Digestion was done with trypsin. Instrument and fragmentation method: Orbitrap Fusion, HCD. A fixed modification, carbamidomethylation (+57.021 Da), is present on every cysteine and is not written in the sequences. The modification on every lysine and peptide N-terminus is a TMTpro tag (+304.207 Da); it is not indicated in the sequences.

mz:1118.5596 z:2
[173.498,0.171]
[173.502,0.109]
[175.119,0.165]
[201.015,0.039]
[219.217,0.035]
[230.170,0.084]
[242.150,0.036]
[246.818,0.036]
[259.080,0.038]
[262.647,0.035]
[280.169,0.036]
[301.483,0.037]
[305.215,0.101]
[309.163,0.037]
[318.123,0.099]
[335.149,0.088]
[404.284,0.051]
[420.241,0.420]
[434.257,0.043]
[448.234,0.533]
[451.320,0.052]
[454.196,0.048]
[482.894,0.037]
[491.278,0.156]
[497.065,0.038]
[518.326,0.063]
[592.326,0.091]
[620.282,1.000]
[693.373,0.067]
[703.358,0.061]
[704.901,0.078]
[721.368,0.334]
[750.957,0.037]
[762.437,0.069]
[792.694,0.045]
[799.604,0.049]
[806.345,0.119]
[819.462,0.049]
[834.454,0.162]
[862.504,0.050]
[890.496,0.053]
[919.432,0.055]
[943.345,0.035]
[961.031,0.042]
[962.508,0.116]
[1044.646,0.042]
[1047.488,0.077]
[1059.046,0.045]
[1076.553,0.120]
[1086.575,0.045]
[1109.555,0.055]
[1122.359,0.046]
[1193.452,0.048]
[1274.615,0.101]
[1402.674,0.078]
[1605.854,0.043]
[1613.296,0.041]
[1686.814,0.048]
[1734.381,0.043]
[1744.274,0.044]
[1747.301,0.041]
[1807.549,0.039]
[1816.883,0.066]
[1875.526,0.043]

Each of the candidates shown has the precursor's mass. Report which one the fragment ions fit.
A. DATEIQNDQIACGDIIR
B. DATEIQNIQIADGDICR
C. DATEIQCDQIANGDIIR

B fits best.

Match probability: 99%
Ions assigned:
175.119: y1
242.150: int(IQ)
305.215: tag ion
318.123: y2-NH3
335.149: y2
420.241: b1
448.234: y3
491.278: b2
592.326: b3
620.282: y5
693.373: a4
703.358: b4-H2O
721.368: b4
806.345: y7
834.454: b5
919.432: y8
962.508: b6
1047.488: y9
1076.553: b7
1109.555: precursor-H2O^2
1274.615: y11
1402.674: y12
1816.883: y16